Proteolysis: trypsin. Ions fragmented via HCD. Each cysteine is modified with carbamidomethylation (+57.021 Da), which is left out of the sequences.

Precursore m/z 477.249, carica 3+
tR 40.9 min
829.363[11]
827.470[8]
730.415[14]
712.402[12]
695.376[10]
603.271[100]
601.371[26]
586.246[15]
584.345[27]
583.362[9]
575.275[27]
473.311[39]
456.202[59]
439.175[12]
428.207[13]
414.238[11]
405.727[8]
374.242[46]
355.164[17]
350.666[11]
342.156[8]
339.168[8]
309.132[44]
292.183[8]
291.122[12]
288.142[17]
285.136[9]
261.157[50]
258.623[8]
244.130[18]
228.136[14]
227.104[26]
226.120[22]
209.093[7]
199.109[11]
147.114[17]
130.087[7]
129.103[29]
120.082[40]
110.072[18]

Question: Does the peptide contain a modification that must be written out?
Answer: Negative.

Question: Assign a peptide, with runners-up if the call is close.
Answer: NGHFFPEQVLNK (very high, 99%)

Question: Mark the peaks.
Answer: 110.072 immonium H, 120.082 immonium F, 129.103 y1-H2O, 130.087 y1-NH3, 147.114 y1, 199.109 int. PE-CO, 209.093 int. PE-H2O, 227.104 int. PE, 228.136 int. QV, 244.130 y2-NH3, 261.157 y2, 285.136 int. HF, 291.122 b3-H2O, 309.132 b3, 342.156 b6-NH3++, 350.666 b6++, 355.164 int. PEQ, 374.242 y3, 405.727 y7-NH3++, 414.238 y7++, 428.207 a4, 439.175 b4-NH3, 456.202 b4, 473.311 y4, 575.275 a5, 584.345 y5-NH3, 586.246 b5-NH3, 601.371 y5, 603.271 b5, 712.402 y6-H2O, 730.415 y6, 827.470 y7, 829.363 b7

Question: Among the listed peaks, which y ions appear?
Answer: y1, y2, y3, y4, y5, y6 and y7.

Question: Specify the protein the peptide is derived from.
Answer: Phosphoinositide 3-kinase regulatory subunit 4 (PIK3R4, Q99570), residues 269 to 280.

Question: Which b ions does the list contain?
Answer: b3, b4, b5, b6 and b7.

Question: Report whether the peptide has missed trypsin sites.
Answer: No missed sites.